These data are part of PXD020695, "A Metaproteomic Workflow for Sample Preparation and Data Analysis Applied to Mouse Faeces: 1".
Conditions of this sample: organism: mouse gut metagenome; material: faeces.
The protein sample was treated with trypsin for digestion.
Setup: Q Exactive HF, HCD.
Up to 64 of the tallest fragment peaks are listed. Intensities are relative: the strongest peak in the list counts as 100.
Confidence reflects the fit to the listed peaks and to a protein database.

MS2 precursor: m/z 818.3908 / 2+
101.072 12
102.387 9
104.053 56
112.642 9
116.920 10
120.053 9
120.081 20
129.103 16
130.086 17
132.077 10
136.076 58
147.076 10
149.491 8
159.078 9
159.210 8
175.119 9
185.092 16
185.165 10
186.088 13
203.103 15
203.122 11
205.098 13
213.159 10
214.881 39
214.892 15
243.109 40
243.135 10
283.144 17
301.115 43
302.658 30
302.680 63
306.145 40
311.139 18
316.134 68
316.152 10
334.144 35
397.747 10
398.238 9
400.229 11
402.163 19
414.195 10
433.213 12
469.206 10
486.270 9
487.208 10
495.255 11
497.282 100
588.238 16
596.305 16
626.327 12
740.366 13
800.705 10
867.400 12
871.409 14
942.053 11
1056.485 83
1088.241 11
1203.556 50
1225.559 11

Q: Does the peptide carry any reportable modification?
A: No, none to report.

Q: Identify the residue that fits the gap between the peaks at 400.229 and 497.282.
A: Taking the difference yields 97.053, in agreement with proline (P), residue mass 97.053.

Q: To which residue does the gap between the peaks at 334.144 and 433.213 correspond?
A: The distance between the peaks is 99.069, which fits the residue mass of valine (V), 99.068.

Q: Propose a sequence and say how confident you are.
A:
* TTMVFGQMNEPPGAR	99%

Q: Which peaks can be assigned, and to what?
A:
175.12	y1
400.23	y4
497.28	y5
626.33	y6
740.37	y7
871.41	y8
1056.49	y10
1203.56	y11
203.10	b2
334.14	b3
433.21	b4
185.09	b2-H2O
316.13	b3-H2O
306.15	a3
186.09	internal-GQ
205.10	internal-FG
101.07	imm. Q
104.05	imm. M
120.08	imm. F